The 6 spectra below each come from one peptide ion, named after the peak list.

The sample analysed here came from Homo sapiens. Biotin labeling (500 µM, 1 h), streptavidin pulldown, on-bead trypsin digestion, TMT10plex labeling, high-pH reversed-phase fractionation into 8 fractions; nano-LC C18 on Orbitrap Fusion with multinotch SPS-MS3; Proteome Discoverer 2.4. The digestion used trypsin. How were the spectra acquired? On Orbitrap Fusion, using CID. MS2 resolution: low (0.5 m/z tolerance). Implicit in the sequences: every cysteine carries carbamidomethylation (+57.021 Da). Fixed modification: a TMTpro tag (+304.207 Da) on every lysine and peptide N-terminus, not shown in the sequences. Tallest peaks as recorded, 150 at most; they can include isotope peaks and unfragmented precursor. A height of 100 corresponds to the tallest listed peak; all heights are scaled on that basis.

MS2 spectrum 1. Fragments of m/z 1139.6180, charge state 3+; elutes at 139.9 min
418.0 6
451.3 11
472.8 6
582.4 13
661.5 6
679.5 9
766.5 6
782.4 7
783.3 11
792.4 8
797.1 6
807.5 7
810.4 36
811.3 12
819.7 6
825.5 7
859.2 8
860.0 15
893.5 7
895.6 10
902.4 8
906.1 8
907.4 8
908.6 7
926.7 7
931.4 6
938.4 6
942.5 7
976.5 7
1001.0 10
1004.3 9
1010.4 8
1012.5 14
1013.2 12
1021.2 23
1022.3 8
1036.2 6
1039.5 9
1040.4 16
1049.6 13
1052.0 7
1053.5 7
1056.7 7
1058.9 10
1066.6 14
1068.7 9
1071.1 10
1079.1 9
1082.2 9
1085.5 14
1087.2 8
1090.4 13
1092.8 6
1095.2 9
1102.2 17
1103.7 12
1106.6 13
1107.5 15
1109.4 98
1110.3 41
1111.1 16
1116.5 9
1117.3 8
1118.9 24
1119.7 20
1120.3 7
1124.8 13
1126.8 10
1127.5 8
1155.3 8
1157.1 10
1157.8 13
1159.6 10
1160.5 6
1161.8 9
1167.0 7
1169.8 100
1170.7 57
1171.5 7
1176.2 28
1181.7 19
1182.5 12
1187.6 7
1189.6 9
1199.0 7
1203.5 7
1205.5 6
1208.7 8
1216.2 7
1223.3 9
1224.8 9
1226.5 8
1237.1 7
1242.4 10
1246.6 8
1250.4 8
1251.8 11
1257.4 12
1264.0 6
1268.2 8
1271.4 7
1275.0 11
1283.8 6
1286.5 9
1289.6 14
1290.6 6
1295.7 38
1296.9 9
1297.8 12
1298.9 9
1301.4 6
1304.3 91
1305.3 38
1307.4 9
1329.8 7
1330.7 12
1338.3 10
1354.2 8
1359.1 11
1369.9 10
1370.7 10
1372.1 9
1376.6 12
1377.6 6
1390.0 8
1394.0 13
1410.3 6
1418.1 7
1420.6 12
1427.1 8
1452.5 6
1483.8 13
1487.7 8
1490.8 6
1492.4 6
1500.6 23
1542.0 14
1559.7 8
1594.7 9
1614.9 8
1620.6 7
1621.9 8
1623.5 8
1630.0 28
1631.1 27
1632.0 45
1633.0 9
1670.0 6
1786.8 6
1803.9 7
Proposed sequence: LCTMPPVGTDLNTVKDQLNEMK
Probability: 99%
Monoisotopic mass: 3415.8335 Da | Share of listed intensity explained: 23% | Bond coverage: 14 of 21 | Protein: Microtubule-actin cross-linking factor 1, isoforms 6/7 (MACF1, O94854)
Annotated peaks:
* 1304.3 = y18^2+
* 810.4 = b4
* 1176.2 = b16^2+
* 1118.9 = b15^2+
* 1021.2 = y12^2+
* 1500.6 = y21^2+
* 1181.7 = y7
* 1085.5 = b7-18
* 1066.6 = y6
* 1049.6 = y6-17
* 1157.8 = y15^2+
* 582.4 = y2
* 1483.8 = b21^2+
* 1376.6 = b10
* 1420.6 = y20^2+
* 811.3 = b4 isotope
* 1103.7 = b7
* 451.3 = y1
* 1369.9 = y19^2+
* 1079.1 = y13^2+
* 679.5 = b3
* 792.4 = b4-18
* 1803.9 = b14
* 825.5 = y4
* 1377.6 = b10 isotope
* 661.5 = b3-18
* 938.4 = y5

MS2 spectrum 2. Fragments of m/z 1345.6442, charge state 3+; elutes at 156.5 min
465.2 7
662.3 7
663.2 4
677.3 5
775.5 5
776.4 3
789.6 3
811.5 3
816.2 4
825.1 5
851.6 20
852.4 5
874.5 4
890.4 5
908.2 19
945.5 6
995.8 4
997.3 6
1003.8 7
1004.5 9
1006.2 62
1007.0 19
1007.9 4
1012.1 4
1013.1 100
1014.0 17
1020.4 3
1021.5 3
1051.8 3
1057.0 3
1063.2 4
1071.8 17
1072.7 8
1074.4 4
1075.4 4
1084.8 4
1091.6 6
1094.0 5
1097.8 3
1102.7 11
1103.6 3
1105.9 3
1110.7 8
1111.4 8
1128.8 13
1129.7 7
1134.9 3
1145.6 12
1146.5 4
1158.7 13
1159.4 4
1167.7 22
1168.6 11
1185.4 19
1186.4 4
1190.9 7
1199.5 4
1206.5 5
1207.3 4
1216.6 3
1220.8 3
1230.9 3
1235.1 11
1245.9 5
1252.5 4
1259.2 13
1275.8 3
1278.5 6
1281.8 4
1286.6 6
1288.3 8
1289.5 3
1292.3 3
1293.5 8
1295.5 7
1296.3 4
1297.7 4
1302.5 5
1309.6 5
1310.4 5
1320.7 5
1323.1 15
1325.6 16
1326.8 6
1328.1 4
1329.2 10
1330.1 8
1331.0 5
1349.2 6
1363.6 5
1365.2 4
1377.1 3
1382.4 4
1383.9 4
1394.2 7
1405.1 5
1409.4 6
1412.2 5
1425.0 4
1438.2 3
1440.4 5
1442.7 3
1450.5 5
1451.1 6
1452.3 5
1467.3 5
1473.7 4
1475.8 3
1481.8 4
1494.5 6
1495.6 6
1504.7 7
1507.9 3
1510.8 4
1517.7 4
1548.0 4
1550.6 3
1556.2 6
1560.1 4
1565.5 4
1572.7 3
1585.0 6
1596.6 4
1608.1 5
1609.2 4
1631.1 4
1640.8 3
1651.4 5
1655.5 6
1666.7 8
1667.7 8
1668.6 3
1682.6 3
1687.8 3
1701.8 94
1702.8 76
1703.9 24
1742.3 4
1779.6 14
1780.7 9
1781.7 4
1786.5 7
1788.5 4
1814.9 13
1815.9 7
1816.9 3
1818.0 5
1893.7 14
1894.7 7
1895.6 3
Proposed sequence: CPDGGDNADSSNTALNMPVIPMNTIAEAVIEMINR
Probability: 99%
Monoisotopic mass: 4033.9178 Da | Share of listed intensity explained: 50% | Bond coverage: 19 of 34 | Protein: UDP-N-acetylglucosamine--peptide N-acetylglucosaminyltransferase 110 kDa subunit (OGT, O15294)
Annotated peaks:
* 1013.1 = b17^2+
* 1701.8 = y15
* 1702.8 = y15 isotope
* 1006.2 = y18^2+
* 1167.7 = b20^2+
* 851.6 = y15^2+
* 1185.4 = y21^2+
* 908.2 = y16^2+
* 1071.8 = y19^2+
* 1779.6 = b15
* 1893.7 = b16
* 1158.7 = b20-18^2+
* 1814.9 = y16
* 1128.8 = y20^2+
* 1145.6 = y10
* 1780.7 = b15 isotope
* 1666.7 = b14
* 1667.7 = b14 isotope
* 1293.5 = b10
* 1894.7 = b16 isotope
* 1815.9 = y16 isotope
* 465.2 = b1
* 662.3 = y5
* 945.5 = y8
* 1091.6 = b8
* 1494.5 = b12
* 1495.6 = b12 isotope
* 1206.5 = b9
* 775.5 = y6
* 677.3 = b3
* 1207.3 = b9 isotope
* 1473.7 = y13
* 874.5 = y7
* 1146.5 = y10 isotope
* 663.2 = y5 isotope
* 1020.4 = b7

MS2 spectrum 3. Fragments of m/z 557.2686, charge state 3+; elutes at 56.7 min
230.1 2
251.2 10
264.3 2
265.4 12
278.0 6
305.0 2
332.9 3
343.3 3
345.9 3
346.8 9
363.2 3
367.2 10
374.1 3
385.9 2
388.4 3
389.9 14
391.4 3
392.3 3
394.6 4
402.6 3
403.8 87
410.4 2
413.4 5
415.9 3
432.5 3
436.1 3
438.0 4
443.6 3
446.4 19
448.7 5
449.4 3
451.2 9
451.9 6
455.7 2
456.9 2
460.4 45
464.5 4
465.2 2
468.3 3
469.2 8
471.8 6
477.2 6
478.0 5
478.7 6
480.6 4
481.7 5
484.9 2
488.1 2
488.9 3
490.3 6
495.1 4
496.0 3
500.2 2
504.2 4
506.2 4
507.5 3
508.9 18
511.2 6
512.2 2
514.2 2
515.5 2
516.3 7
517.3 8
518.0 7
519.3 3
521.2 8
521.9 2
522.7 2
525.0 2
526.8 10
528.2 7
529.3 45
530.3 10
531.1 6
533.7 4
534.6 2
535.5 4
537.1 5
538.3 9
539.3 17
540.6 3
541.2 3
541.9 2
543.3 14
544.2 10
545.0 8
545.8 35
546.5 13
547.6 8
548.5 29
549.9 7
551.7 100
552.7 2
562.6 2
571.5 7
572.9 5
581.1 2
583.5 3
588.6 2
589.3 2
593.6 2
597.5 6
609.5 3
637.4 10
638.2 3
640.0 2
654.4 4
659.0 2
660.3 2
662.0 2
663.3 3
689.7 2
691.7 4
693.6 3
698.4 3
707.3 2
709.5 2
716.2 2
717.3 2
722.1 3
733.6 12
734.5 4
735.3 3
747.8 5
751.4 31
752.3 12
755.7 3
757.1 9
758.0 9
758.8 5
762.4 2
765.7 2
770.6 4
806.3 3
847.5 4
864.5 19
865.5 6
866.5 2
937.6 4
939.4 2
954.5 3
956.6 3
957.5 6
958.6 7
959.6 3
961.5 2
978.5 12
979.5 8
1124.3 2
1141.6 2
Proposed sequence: SHYNINCNSTR
Probability: 98%
Monoisotopic mass: 1668.7963 Da | Share of listed intensity explained: 40% | Bond coverage: 7 of 10 | Protein: Protein diaphanous homolog 3 (DIAPH3, Q9NSV4)
Annotated peaks:
* 551.7 = prec-18^3+
* 403.8 = b4^2+
* 529.3 = b2
* 460.4 = b5^2+
* 751.4 = y6
* 864.5 = y7
* 978.5 = y8
* 265.4 = b2^2+
* 752.3 = y6 isotope
* 530.3 = b2 isotope
* 637.4 = y5
* 367.2 = y6-18^2+
* 346.8 = b3^2+
* 979.5 = y8 isotope
* 865.5 = y7 isotope
* 392.3 = b1
* 638.2 = y5 isotope
* 363.2 = y3
* 1141.6 = y9

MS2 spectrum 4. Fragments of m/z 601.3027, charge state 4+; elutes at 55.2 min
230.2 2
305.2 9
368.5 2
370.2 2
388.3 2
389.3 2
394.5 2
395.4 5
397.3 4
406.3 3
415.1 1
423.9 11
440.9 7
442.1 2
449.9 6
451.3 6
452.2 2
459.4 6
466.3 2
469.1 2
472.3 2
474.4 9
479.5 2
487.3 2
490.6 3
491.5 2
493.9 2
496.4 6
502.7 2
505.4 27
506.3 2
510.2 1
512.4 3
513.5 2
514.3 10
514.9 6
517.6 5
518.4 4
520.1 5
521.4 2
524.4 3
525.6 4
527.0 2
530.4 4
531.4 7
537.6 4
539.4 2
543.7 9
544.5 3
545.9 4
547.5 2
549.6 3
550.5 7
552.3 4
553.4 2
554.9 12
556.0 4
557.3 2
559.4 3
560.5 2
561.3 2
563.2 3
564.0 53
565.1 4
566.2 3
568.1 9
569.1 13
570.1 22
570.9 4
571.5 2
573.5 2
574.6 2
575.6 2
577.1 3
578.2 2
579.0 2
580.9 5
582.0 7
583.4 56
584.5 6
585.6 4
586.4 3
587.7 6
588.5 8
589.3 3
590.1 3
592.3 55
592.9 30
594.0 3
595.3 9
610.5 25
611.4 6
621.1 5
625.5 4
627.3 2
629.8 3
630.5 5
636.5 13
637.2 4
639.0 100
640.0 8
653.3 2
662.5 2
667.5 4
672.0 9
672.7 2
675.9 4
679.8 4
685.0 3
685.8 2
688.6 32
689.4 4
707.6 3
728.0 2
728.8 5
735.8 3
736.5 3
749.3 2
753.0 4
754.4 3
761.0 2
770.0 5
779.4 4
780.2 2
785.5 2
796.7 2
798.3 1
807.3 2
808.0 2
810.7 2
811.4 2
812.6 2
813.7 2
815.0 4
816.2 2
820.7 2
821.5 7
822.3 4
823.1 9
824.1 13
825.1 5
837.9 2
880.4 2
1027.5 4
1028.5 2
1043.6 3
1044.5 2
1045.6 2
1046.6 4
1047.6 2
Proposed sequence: SSSSTGSEVGGQSTGSNHK
Probability: 99%
Monoisotopic mass: 2401.1967 Da | Share of listed intensity explained: 41% | Bond coverage: 9 of 18 | Protein: Trinucleotide repeat-containing gene 6B protein (TNRC6B, Q9UPQ9)
Annotated peaks:
* 639.0 = y10^2+
* 583.4 = b10-18^2+
* 592.3 = b10^2+
* 564.0 = b9^2+
* 688.6 = y11^2+
* 610.5 = y9^2+
* 554.9 = b9-18^2+
* 423.9 = y5^2+
* 514.3 = b8^2+
* 474.4 = y6^2+
* 588.5 = y2
* 1027.5 = b8
* 754.4 = b5
* 811.4 = b6
* 653.3 = b4
* 1028.5 = b8 isotope

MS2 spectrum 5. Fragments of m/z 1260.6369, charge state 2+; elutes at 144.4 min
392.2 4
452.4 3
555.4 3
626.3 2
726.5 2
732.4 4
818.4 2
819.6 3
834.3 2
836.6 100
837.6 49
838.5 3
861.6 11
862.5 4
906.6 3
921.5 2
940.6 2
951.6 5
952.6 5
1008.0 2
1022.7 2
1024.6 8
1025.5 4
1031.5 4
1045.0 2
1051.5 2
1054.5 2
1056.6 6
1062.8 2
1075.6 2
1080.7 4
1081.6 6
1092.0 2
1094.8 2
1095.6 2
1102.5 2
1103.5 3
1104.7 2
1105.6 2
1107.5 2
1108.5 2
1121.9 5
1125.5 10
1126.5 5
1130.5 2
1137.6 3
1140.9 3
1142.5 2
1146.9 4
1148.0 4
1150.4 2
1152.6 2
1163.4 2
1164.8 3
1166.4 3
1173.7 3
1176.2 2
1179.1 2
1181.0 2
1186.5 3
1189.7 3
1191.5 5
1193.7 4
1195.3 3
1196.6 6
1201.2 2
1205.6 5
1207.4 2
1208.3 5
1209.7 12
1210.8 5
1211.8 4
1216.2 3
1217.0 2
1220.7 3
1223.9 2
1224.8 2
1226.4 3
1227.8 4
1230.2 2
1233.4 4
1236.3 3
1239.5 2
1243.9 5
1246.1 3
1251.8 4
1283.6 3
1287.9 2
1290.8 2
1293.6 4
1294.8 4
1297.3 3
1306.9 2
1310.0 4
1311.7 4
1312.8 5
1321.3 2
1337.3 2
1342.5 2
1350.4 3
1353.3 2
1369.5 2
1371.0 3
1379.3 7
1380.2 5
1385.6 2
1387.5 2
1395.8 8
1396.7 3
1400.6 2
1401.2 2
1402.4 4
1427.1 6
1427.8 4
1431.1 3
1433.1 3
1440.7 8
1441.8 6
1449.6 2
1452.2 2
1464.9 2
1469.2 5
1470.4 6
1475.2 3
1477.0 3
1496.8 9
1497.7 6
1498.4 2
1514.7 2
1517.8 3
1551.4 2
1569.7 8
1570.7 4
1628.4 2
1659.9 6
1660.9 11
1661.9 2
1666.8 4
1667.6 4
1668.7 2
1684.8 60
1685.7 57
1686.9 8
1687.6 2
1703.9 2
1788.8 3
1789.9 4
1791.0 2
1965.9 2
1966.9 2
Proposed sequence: SPNEEYTWEEDPLAGIIPR
Probability: 99%
Monoisotopic mass: 2519.2505 Da | Share of listed intensity explained: 56% | Bond coverage: 9 of 18 | Protein: Kinesin-like protein KIF11 (KIF11, P52732)
Annotated peaks:
* 836.6 = y8
* 1684.8 = b11
* 1685.7 = b11 isotope
* 837.6 = y8 isotope
* 1209.7 = y11
* 861.6 = b5
* 1125.5 = b7
* 1496.8 = y13
* 1024.6 = b6
* 1440.7 = b9
* 1395.8 = y12
* 1569.7 = b10
* 1497.7 = y13 isotope
* 1659.9 = y14
* 1441.8 = b9 isotope
* 1210.8 = y11 isotope
* 951.6 = y9
* 1126.5 = b7 isotope
* 1667.6 = b11-17
* 1311.7 = b8
* 1293.6 = b8-18
* 1294.8 = b8-18 isotope
* 1080.7 = y10
* 862.5 = b5 isotope
* 732.4 = b4
* 1025.5 = b6 isotope
* 1570.7 = b10 isotope
* 1666.8 = b11-18
* 1396.7 = y12 isotope
* 819.6 = y8-17
* 555.4 = y5
* 1283.6 = a8
* 1107.5 = b7-18
* 1668.7 = b11-17 isotope
* 1966.9 = b14 isotope
* 1965.9 = b14

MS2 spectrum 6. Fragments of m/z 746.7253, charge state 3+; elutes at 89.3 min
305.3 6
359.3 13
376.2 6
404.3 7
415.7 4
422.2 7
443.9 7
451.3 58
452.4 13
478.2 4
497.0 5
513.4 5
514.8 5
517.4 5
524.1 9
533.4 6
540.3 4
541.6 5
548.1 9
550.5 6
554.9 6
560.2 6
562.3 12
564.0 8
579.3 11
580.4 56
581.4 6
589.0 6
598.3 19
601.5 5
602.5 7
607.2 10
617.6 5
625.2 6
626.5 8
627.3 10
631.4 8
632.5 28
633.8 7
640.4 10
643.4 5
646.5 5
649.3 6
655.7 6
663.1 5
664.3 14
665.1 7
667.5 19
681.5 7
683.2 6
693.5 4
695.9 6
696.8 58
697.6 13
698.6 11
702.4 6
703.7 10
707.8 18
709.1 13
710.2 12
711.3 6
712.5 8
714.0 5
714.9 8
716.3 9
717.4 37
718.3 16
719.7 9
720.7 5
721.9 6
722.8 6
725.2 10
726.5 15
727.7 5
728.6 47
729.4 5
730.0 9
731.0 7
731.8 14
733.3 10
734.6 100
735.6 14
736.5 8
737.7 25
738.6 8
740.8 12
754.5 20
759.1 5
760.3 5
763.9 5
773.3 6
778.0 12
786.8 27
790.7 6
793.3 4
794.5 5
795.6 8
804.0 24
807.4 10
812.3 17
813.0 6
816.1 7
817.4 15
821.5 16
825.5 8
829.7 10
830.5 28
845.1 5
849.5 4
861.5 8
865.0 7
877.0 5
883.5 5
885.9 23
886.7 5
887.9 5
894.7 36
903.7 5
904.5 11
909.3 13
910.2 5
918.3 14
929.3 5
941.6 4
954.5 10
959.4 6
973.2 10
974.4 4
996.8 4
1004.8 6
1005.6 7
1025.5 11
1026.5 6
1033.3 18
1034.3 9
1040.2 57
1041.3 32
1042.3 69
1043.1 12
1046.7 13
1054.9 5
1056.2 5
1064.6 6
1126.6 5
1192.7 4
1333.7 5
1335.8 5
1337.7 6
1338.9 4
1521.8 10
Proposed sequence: VLDANSCQSELHEK
Probability: 99%
Monoisotopic mass: 2237.1607 Da | Share of listed intensity explained: 25% | Bond coverage: 12 of 13 | Protein: Serine/threonine-protein kinase MARK2 (MARK2, Q7KZI7)
Annotated peaks:
* 451.3 = y1
* 580.4 = y2
* 717.4 = y3
* 894.7 = b13^2+
* 632.5 = b3
* 830.5 = y4
* 804.0 = y11^2+
* 718.3 = y3 isotope
* 817.4 = b5
* 918.3 = y13^2+
* 1046.7 = y6
* 452.4 = y1 isotope
* 359.3 = y3^2+
* 740.8 = prec-18^3+
* 904.5 = b6
* 640.4 = b9^2+
* 1521.8 = b11
* 631.4 = b9-18^2+
* 861.5 = y12^2+
* 404.3 = b1
* 581.4 = y2 isotope
* 1064.6 = b7
* 517.4 = b2
* 941.6 = y5-18
* 1192.7 = b8